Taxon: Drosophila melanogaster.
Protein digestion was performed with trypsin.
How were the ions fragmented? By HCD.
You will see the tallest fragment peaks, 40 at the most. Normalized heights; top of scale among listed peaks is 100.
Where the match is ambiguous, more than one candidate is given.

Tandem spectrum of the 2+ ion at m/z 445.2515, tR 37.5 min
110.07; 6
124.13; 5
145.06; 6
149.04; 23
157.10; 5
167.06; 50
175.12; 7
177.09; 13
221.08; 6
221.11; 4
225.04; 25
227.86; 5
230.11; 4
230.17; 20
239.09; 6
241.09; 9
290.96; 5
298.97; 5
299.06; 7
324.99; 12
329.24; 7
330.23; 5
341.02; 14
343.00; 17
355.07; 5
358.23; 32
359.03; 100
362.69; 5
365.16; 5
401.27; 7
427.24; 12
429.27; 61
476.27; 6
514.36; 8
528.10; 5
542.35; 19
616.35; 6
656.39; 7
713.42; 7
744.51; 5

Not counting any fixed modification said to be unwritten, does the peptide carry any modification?
Yes, namely a TMT 6/10/11-plex tag on the N-terminus.

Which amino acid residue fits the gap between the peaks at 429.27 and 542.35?
Peak-to-peak difference 113.08; matches leucine or isoleucine (L/I), residue mass 113.08.

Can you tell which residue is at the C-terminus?
Residue: alanine (A).

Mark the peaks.
y2	177.09
b1	358.23
b2	429.27
b3	542.35
b4	656.39
b5	713.42
a1	330.23
a2	401.27
a3	514.36
cleaved tag	230.17

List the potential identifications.
1. [+229.1629]-QAINGSA [firm]